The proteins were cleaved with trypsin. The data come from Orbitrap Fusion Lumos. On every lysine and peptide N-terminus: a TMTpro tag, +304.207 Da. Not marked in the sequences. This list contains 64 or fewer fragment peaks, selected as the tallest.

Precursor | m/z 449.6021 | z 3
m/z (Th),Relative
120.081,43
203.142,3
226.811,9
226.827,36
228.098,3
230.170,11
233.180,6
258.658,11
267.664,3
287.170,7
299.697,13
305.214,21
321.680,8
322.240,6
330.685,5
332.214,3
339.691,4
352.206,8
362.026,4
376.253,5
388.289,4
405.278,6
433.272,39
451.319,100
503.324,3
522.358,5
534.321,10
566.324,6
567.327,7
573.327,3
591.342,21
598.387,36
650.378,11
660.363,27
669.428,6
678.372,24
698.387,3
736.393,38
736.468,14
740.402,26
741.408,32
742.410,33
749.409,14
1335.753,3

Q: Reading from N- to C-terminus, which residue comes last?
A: Lysine, symbol K.

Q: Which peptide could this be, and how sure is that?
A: QTGSAFK
Reliability: almost certain, 99%

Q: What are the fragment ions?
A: y1 451.32 | imm F 120.08 | b1 433.27 | y2 598.39 | b4-H2O 660.36 | b4 678.37 | b3 591.34 | intact tag 305.21 | b5 749.41 | y2 2+ 299.70 | a4 650.38 | b2 534.32 | y3 669.43 | a1 405.28 | b3-H2O 573.33

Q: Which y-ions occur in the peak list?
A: y1, y2 and y3.

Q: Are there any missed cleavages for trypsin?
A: Zero.

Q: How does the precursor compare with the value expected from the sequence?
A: The m/z should be 449.6023 in theory, so the error is -0.5 ppm.

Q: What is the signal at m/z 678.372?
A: The ion b4 gives the peak at m/z 678.372; it corresponds to the first 4 residues (QTGS), charge 1+.